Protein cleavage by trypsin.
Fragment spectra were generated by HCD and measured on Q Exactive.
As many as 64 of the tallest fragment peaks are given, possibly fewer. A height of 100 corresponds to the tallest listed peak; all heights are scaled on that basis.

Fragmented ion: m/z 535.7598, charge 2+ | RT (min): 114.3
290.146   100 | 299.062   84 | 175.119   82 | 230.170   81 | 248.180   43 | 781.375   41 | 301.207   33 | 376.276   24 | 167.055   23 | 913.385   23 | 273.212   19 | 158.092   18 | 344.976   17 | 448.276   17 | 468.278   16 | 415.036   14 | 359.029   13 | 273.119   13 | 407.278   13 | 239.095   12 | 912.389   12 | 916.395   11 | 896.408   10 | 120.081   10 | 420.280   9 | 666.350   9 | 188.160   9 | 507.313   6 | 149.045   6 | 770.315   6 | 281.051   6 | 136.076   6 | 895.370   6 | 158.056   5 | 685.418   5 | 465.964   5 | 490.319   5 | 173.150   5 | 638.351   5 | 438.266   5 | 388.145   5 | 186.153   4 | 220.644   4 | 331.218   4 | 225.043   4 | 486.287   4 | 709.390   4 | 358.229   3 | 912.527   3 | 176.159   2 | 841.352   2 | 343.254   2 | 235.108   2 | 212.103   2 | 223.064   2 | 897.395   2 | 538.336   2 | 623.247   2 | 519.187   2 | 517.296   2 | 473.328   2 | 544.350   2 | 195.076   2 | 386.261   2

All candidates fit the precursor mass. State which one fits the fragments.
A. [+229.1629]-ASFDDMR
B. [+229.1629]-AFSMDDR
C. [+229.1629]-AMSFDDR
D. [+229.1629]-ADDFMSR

B - [+229.1629]-AFSMDDR. A count of matched b and y ions gives 4 for A, 9 for B, 7 for C and 4 for D.

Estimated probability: 0.99
Explained peaks: 120.081 is Imm-F, 158.092 is y1-NH3, 175.119 is y1, 230.170 is whole tag, 235.108 is internal FS, 273.119 is y2-NH3, 273.212 is a1, 290.146 is y2, 301.207 is b1, 388.145 is y3-NH3, 420.280 is a2, 448.276 is b2, 507.313 is a3, 517.296 is b3-H2O, 519.187 is y4-NH3, 623.247 is y5, 638.351 is a4, 666.350 is b4, 770.315 is y6, 781.375 is b5, 896.408 is b6